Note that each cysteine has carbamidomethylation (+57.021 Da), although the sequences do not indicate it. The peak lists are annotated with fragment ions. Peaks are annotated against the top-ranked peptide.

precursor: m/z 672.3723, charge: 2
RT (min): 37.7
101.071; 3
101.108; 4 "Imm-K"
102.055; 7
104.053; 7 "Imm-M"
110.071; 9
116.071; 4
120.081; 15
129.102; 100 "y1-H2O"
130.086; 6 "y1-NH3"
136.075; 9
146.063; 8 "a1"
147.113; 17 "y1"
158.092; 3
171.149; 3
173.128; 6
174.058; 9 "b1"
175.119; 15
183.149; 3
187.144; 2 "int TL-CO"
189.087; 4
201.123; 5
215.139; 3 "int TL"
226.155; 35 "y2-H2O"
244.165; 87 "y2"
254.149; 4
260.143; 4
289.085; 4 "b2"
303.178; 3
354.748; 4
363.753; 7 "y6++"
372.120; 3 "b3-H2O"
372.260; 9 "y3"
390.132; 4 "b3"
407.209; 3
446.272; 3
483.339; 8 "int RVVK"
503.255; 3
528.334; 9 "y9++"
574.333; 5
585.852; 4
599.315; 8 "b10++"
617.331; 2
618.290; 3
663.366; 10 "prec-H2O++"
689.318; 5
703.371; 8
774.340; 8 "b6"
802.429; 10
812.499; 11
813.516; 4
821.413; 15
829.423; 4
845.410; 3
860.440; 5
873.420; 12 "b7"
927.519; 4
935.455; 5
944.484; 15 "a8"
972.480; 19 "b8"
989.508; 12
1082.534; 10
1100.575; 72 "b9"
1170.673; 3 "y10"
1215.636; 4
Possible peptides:
#1 [+42.0106]-MDTLDRVVKPK, 99%
PTMs: acetylation on the N-terminus | Formula: C58H102N16O18S | Calculated mass: 1342.7279 Da | Mass error: +1.6 ppm | Backbone bonds with an ion: 9 of 10 | Protein match: Ribosome production factor 2 homolog (RPF2, Q9H7B2) | Species: Homo sapiens | Residues the ladder does not order: L4-D5

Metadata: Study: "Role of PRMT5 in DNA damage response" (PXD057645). Biological source: Homo sapiens. The study examines PRMT5, a symmetric arginine dimethyltransferase, and its interacting nuclear and mitochondrial proteins in human cells, and evaluates arginine methylation of these partners. The sample was digested using trypsin. Acquired on Orbitrap Exploris 240 with HCD.